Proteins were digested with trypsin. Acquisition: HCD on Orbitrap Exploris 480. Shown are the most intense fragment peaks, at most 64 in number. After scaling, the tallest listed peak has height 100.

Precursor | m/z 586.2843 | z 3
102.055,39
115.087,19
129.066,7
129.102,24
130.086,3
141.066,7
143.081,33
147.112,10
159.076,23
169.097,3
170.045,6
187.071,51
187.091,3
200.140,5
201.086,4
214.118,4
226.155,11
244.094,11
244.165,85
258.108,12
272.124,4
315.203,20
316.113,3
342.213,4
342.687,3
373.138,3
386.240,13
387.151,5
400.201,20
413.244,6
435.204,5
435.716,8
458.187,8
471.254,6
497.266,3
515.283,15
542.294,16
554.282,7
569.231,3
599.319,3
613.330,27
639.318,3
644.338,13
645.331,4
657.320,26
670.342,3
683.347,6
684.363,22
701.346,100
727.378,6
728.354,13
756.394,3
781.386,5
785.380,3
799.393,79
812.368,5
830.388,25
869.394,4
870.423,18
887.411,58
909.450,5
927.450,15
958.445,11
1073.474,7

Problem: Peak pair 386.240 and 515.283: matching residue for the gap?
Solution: For a gap of 129.043, the match is glutamate (E), with residue mass 129.043.

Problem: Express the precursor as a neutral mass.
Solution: (m/z − 1.00728) × 3 = 1755.831 Da.

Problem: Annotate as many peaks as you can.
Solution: 701.346 = y_7; 244.165 = y_2; 799.393 = b_9; 887.411 = y_9; 187.071 = AD internal; 102.055 = imm(E); 143.081 = b_2; 613.330 = b_7; 830.388 = y_8; 129.102 = y_1-H2O; 159.076 = AD-CO internal; 684.363 = b_8; 400.201 = b_9^2; 315.203 = y_3; 115.087 = a_2; 870.423 = b_10; 542.294 = b_6; 927.450 = b_11; 515.283 = y_5; 386.240 = y_4; 258.108 = AAD internal; 244.094 = DAG internal; 226.155 = y_2-H2O; 958.445 = y_10; 147.112 = y_1; 435.716 = b_10^2; 129.066 = AG internal; 1073.474 = y_11; 387.151 = EAAD internal; 200.140 = AK internal; 435.204 = y_9-H2O^2; 909.450 = b_11-H2O; 781.386 = b_9-H2O; 812.368 = y_8-H2O; 201.086 = AE internal; 342.213 = b_4; 214.118 = b_3; 272.124 = AEA internal; 869.394 = y_9-H2O; 342.687 = b_8^2; 169.097 = AP internal; 130.086 = y_1-NH3; 316.113 = EGE internal; 497.266 = y_5-H2O

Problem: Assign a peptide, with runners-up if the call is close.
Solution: AAAKAEAADAGEGEEAAPK (0.99)

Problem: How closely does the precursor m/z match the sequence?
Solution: We calculate m/z 586.2831, so the error is +2.0 ppm.

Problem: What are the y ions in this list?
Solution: y1, y2, y3, y4, y5, y7, y8, y9, y10 and y11.

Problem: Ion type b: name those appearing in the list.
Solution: b2, b3, b4, b6, b7, b8, b9, b10 and b11.

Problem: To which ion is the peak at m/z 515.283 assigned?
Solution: Peak at m/z 515.283, assigned y_5: the last 5 residues (EAAPK), charge 1+.